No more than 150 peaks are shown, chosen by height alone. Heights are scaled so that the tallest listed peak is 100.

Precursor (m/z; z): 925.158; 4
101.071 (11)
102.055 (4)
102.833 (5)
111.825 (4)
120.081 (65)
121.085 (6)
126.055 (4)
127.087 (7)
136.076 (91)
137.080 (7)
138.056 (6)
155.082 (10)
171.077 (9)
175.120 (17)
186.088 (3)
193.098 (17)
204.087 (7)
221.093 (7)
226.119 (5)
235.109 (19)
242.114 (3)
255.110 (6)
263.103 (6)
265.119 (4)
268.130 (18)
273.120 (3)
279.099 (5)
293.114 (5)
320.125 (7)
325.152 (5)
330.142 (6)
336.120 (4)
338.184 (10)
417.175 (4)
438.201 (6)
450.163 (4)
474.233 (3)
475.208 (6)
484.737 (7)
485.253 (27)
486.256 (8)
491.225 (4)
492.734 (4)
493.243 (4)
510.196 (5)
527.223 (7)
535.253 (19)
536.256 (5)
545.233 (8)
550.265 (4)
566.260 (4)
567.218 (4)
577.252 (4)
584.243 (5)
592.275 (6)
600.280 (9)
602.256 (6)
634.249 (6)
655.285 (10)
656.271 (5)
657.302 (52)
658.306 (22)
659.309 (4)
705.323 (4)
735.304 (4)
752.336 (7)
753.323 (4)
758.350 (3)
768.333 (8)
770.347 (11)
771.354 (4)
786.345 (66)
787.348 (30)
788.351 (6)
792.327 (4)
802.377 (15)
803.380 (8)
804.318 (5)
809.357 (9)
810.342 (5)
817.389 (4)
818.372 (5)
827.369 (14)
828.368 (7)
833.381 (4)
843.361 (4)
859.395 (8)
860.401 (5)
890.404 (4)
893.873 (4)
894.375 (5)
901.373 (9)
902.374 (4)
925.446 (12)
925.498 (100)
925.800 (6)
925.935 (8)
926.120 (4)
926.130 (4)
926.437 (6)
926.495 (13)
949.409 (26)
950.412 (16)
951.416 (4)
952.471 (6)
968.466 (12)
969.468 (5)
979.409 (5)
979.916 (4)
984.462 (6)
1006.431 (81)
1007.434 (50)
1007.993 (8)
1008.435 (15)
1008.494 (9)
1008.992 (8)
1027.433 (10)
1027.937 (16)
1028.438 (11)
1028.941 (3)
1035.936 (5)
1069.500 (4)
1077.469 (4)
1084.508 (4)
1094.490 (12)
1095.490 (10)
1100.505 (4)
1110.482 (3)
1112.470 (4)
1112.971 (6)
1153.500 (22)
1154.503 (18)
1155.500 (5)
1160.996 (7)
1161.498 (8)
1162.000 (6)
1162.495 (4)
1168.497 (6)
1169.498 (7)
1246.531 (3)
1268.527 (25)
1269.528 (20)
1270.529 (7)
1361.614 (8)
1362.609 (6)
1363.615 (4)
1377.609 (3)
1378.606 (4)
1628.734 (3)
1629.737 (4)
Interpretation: GSQGSQGPAGP[Oxidation]PGP[Oxidation]P[Oxidation]GPPGP[Oxidation]P[Oxidation]GPSGGGYDFGYEGDFYR [doubtful, 30%]; alternatively GSQGSQGPAGP[Oxidation]PGPP[Oxidation]GPP[Oxidation]GP[Oxidation]P[Oxidation]GPSGGGYDFGYEGDFYR [doubtful, 25%]; alternatively GSQGSQGPAGP[Oxidation]PGPP[Oxidation]GP[Oxidation]PGP[Oxidation]P[Oxidation]GPSGGGYDFGYEGDFYR [doubtful, 15%]; alternatively GSQGSQGPAGP[Oxidation]P[Oxidation]GPP[Oxidation]GPPGP[Oxidation]P[Oxidation]GPSGGGYDFGYEGDFYR [doubtful, 5%]
The fragments leave the site open.
Measured neutral mass: 3696.603 Da
Ions assigned, assuming the first:
101.07 Q immonium
102.06 E immonium
120.08 F immonium
121.09 F immonium isotope
127.09 internal GP-28
136.08 Y immonium
137.08 Y immonium isotope
155.08 internal GP
171.08 internal GP[Oxidation]
175.12 y1
186.09 internal QG
193.10 internal GY-28
221.09 internal GY
226.12 internal GPA
235.11 internal DF-28
242.11 internal AGP[Oxidation]
255.11 b3-18
263.10 internal DF
265.12 internal YE-28
268.13 internal GP[Oxidation]P
273.12 b3
279.10 internal YD
293.11 internal YE
320.13 internal DFG
325.15 internal GP[Oxidation]PG
330.14 b4
336.12 internal GYD
338.18 y2
417.18 b5
438.20 internal PGP[Oxidation]P[Oxidation]G
475.21 y7^2
485.25 y3
486.26 y3 isotope
493.24 internal PAGP[Oxidation]PG
527.22 b6-18
535.25 internal PGP[Oxidation]P[Oxidation]GP
536.26 internal PGP[Oxidation]P[Oxidation]GP isotope
545.23 b6
577.25 y9^2
584.24 b7-18
600.28 y4
602.26 b7
657.30 y5
658.31 y5 isotope
659.31 y5 2nd isotope
752.34 b9-18
753.32 b9-17
768.33 y6-18
770.35 b9
771.35 b9 isotope
786.35 y6
787.35 y6 isotope
788.35 y6 2nd isotope
809.36 b10-18
810.34 b10-17
827.37 b10
828.37 b10 isotope
893.87 y16^2
894.38 y16^2 isotope
949.41 y7
950.41 y7 isotope
951.42 y7 2nd isotope
1006.43 y8
1007.43 y8 isotope
1008.44 y8 2nd isotope
1077.47 b13-17
1094.49 b13
1095.49 b13 isotope
1112.47 y21^2
1112.97 y21^2 isotope
1153.50 y9
1154.50 y9 isotope
1155.50 y9 2nd isotope
1161.00 y22^2
1161.50 y22^2 isotope
1162.00 y22^2 2nd isotope
1162.50 y22^2 3rd isotope
1268.53 y10
1269.53 y10 isotope
1270.53 y10 2nd isotope
1377.61 b16
1378.61 b16 isotope
1628.73 b19
1629.74 b19 isotope

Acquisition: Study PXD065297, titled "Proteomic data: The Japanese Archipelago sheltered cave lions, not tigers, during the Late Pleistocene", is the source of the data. Recorded for this sample: organism: Panthera tigris; material: bone; setting: modern museum specimen; extract: ammonium bicarbonate extraction, trypsin digestion. For digestion, trypsin was used. Mass spectrometer: Orbitrap Exploris 480. Fragmentation method: HCD.